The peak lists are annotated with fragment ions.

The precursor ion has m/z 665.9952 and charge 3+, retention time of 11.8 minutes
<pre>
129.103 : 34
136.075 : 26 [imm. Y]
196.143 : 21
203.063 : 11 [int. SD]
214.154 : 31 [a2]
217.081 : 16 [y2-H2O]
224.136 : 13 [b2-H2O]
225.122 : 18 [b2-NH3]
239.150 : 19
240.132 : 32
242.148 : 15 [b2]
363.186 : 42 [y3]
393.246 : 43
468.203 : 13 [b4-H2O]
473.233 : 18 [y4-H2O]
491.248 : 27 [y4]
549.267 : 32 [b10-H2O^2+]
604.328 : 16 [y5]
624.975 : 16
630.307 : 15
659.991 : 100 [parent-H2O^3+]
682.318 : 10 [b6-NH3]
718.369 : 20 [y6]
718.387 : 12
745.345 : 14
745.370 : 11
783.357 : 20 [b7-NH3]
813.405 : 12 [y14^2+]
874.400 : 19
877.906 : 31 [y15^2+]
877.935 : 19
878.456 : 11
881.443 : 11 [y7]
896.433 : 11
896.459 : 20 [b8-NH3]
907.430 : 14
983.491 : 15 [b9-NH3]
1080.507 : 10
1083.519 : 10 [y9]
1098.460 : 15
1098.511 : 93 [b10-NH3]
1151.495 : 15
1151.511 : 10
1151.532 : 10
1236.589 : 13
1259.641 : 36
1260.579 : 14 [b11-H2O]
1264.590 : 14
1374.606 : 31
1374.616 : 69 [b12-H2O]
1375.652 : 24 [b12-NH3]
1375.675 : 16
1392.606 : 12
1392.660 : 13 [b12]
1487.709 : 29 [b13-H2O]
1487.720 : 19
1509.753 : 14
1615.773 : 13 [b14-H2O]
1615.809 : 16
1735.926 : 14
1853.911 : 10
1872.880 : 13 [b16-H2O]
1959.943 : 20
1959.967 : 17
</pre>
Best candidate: QLEDGRTLSDYNIQKES
Reliability: very high
Also possible: -
Molecular formula: C83H134N24O33
Calculated mass: 1994.9545 Da
Precursor error: +4.6 ppm
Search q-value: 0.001
Measured neutral mass: 1994.964 Da

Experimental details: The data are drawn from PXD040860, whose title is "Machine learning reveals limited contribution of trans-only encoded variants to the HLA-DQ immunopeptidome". Biological source: Homo sapiens. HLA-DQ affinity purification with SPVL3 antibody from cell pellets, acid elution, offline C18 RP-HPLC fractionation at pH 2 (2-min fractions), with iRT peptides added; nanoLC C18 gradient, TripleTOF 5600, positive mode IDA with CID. Experimental condition: run type: fraction series; strain: IHW09060; material: HLA-homozygous B lymphoblastoid cells; medium: RPMI with 15% fetal bovine serum and sodium pyruvate; extract: HLA-DQ-bound peptides (SPVL3 antibody affinity eluate); fraction: RP-HPLC fraction 18. Prep note: protease digestion skipped. Instrument | TripleTOF 5600.